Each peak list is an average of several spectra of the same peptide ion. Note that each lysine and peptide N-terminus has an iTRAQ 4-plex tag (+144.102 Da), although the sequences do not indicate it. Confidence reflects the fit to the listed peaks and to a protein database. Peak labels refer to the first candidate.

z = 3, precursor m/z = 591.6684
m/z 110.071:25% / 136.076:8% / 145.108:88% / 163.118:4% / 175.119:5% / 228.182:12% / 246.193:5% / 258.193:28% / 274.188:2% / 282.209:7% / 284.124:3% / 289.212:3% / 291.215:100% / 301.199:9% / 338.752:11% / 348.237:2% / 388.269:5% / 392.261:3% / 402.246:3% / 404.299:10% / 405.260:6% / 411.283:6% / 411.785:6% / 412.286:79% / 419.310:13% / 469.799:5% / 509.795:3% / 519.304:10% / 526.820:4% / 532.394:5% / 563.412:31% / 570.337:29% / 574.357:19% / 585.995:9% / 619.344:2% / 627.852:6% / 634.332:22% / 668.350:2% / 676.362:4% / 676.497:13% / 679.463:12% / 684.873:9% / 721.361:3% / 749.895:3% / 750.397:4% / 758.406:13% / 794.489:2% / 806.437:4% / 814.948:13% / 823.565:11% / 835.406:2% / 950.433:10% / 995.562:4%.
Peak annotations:
- 145.108: tag ion
- 258.193: b1
- 274.188: y1-NH3
- 282.209: y2++
- 291.215: y1
- 338.752: y3++
- 405.260: b2
- 412.286: y4++
- 469.799: y5++
- 519.304: b3
- 526.820: y6++
- 563.412: y2
- 570.337: y7++
- 585.995: precursor-NH3+++
- 627.852: y8++
- 634.332: b4
- 676.362: y9-NH3++
- 676.497: y3
- 684.873: y9++
- 721.361: b5
- 749.895: y10-NH3++
- 750.397: y10-NH3++ isotope
- 758.406: y10++
- 823.565: y4
- 835.406: b6
- 950.433: b7
Candidate: LFNDSNDFLKK - firm, 99%
Chemical formula: C73[13C]9H129N18[15N]3O22; Calculated monoisotopic mass: 1771.9834 Da; Intensity explained: 73%; Protein: Surface protein P113 (P113, Q8ILP3); Species: Plasmodium falciparum

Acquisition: Material from Plasmodium falciparum was analysed. Frag. method: HCD.